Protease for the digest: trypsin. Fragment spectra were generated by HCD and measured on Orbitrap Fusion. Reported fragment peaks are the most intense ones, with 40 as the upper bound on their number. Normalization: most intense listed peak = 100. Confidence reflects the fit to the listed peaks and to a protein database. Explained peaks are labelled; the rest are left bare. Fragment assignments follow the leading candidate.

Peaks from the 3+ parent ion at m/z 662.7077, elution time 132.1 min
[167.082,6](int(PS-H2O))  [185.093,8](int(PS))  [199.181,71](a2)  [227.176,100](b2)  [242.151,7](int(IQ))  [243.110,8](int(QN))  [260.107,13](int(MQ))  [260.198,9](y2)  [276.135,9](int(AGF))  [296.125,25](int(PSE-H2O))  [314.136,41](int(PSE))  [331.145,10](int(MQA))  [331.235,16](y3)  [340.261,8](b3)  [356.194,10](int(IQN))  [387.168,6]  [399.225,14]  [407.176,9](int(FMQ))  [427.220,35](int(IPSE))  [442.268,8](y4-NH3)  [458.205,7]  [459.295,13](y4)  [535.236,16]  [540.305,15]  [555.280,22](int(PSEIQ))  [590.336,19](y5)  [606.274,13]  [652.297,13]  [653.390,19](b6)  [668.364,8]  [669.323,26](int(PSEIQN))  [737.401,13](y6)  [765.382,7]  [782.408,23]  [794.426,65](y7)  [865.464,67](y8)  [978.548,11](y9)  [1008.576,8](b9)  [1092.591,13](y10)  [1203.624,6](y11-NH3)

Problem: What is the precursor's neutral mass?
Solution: 1985.101 Da. Working: subtract the proton mass 1.00728 from the m/z, then multiply by 3.

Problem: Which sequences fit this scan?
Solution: ILIPSEIQNLAGFMQAIK
Conf.: firm

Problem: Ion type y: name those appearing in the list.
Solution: y2, y3, y4, y5, y6, y7, y8, y9 and y10.

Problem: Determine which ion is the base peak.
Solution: m/z 227.176 represents b2, namely the first 2 residues (IL), charge 1+.